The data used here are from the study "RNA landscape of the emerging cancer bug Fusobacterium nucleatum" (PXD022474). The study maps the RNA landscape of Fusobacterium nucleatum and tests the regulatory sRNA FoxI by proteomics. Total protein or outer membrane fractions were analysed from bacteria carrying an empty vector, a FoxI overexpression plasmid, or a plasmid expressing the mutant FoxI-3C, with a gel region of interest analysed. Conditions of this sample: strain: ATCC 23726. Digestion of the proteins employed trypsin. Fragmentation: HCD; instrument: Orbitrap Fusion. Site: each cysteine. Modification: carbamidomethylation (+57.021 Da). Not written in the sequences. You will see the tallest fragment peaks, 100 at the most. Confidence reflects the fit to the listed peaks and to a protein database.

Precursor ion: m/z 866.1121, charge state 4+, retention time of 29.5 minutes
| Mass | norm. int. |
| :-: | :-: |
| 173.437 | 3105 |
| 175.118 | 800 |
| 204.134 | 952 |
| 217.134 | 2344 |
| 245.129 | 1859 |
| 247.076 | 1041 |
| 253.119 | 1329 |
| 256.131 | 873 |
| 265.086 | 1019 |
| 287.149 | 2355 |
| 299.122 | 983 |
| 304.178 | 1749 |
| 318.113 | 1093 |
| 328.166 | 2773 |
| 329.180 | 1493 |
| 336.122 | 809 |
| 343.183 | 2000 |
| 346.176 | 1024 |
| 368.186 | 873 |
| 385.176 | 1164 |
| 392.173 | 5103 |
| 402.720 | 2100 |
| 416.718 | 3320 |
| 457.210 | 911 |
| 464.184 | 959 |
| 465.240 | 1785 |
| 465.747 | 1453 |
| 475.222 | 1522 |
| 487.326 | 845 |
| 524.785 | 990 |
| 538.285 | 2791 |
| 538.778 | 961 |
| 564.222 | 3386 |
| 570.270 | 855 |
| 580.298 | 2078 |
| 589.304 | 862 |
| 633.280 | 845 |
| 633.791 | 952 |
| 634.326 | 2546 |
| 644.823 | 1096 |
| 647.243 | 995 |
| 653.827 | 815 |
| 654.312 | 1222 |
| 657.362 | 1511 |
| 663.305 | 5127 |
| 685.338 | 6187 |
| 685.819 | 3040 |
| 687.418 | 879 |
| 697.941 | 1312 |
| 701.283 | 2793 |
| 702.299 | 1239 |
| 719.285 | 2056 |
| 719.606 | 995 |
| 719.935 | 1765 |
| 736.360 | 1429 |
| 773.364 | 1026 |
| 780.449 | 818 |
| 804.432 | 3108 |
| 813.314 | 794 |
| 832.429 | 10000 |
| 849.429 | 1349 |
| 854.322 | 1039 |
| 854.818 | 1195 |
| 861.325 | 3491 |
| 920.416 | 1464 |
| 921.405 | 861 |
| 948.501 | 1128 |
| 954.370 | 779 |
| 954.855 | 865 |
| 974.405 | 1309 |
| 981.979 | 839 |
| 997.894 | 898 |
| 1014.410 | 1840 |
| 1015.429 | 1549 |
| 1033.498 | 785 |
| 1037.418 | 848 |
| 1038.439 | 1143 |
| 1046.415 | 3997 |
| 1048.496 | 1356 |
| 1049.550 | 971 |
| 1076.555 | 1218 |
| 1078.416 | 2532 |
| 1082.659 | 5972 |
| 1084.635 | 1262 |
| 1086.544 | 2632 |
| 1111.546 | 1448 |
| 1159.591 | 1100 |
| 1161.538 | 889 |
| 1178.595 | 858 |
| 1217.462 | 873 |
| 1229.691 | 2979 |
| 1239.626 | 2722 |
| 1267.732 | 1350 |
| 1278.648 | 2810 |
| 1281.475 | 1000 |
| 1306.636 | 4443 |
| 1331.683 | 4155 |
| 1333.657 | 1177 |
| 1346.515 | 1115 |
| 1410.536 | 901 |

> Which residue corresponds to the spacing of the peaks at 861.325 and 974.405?
The spacing of 113.080 matches leucine or isoleucine (L/I), whose residue mass is 113.084.

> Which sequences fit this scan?
FRPHFFPFTEPSAEM(ox)DVECM(ox)ICHGDGCR (almost certain, 99%)

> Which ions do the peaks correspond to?
175.118 -> y1; 392.173 -> y3; 564.222 -> y5; 701.283 -> y6; 861.325 -> y7; 974.405 -> y8; 1281.475 -> y10; 1078.416 -> y18++; 304.178 -> b2; 538.285 -> b4; 343.183 -> b5++; 832.429 -> b6; 416.718 -> b6++; 465.240 -> b7++; 1076.555 -> b8; 538.778 -> b8++; 589.304 -> b9++; 1306.636 -> b10; 653.827 -> b10++; 1217.462 -> y10-CH4SO; 1346.515 -> y11-CH4SO; 1046.415 -> y18-CH4SO++; 287.149 -> b2-NH3; 1159.591 -> b9-H2O; 580.298 -> b9-H2O++; 644.823 -> b10-H2O++; 804.432 -> a6; 1278.648 -> a10; 256.131 -> int. PSA; 328.166 -> int. PFT-H2O; 346.176 -> int. PFT; 385.176 -> int. EPSA; 475.222 -> int. PFTE

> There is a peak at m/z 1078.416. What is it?
The peak at m/z 1078.416 belongs to y18++, i.e. the last 18 residues (PSAEMDVECMICHGDGCR), charge 2+.

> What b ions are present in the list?
b2, b4, b5, b6, b7, b8, b9 and b10.